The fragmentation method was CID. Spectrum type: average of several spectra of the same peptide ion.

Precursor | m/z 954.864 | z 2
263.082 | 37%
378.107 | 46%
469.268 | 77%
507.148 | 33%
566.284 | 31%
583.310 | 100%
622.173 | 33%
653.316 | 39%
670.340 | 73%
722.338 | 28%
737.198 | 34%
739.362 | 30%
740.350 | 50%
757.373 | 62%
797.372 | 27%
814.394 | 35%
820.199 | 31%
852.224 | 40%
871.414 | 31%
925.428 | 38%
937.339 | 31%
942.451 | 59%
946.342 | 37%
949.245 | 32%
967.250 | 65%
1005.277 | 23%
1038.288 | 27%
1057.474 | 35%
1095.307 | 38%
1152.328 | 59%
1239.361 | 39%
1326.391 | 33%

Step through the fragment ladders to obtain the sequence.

Taking the precursor at m/z 954.864 with its charge of 2+, we get a neutral mass of 1907.713 Da.

Reading from the C-terminal end, the y series starts at water plus a proton (19.018):
y2 263.082: +244.064 = tentatively D + E, order unknown
y3 378.107: +115.025 = D
y4 507.148: +129.041 = E
y5 622.173: +115.025 = D
y6 737.198: +115.025 = D
y7 852.224: +115.026 = D
y8 967.250: +115.026 = D
y9 1038.288: +71.038 = A
y10 1095.307: +57.019 = G
y11 1152.328: +57.021 = G
y12 1239.361: +87.033 = S
y13 1326.391: +87.030 = S
Whole peptide (MH+) minus the last y ion: 582.33 = residues not identified by this step

Beginning at a proton (1.007), read the b ions from the N-terminus:
b? 469.268: +468.261 = residues not identified by this step
b? 583.310: +114.042 = N
b? 670.340: +87.030 = S
b? 757.373: +87.033 = S
b? 814.394: +57.021 = G
b? 871.414: +57.020 = G
b? 942.451: +71.037 = A
b? 1057.474: +115.023 = D

From these steps alone: <gap 468.261>NSSGGADDDDED<gap 244.064>.

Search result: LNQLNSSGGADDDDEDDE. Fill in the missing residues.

Gap 468.261 -> LNQL (468.270)
Gap 244.064 -> DE (244.070)
Whole peptide: calculated 1907.714 Da, measured 1907.713.

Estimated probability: 99%
Peaks accounted for: y2 263.082 | y3 378.107 | y4 507.148 | y5 622.173 | y6 737.198 | y7 852.224 | y8 967.250 | y9 1038.288 | y10 1095.307 | y11 1152.328 | y12 1239.361 | y13 1326.391 | b4 469.268 | b5 583.310 | b6 670.340 | b7 757.373 | b8 814.394 | b9 871.414 | b10 942.451 | b11 1057.474 | y8-H2O 949.245 | b5-NH3 566.284 | b6-NH3 653.316 | b7-H2O 739.362 | b7-NH3 740.350 | b8-NH3 797.372 | b10-NH3 925.428 | p-NH3++ 946.342